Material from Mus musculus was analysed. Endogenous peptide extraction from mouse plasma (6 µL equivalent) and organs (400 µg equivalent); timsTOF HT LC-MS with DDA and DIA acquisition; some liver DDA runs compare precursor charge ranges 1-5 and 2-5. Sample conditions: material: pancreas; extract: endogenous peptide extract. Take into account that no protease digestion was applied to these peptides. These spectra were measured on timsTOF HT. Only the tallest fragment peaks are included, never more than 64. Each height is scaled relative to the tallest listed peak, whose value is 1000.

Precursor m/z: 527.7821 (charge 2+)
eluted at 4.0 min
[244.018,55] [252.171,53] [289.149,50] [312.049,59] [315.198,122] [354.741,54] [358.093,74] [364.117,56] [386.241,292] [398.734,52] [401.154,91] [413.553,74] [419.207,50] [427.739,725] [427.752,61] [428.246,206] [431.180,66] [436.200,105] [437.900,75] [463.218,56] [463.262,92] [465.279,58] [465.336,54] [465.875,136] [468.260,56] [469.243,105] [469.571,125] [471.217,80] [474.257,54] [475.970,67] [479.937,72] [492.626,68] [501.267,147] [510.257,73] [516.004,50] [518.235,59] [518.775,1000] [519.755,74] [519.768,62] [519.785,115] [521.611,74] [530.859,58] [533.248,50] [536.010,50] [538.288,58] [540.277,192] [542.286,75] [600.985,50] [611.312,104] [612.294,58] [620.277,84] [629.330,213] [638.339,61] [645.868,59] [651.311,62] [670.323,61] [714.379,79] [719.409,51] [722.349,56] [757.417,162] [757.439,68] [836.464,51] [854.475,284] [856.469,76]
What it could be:
  EAPKQDAPAK [very high, 99%]
PTMs: none
Error: +4.0 ppm
Intensity explained: 53%
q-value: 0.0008
Organism: Mus musculus
Observed mass: 1053.550 Da
Residues whose order the peaks leave open: A9-K10
Annotated peaks: y3 315.198, y4 386.241, y5 501.267, y6 629.330, y7 757.417, y8 854.475, y8^2+ 427.739, y9^2+ 463.262, b8^2+ 419.207, y6-H2O 611.312, y6-NH3 612.294, y8-H2O 836.464, b6-H2O 651.311, b7-H2O 722.349, precursor-H2O^2+ 518.775, internal-PKQD 469.243, internal-PKQDA 540.277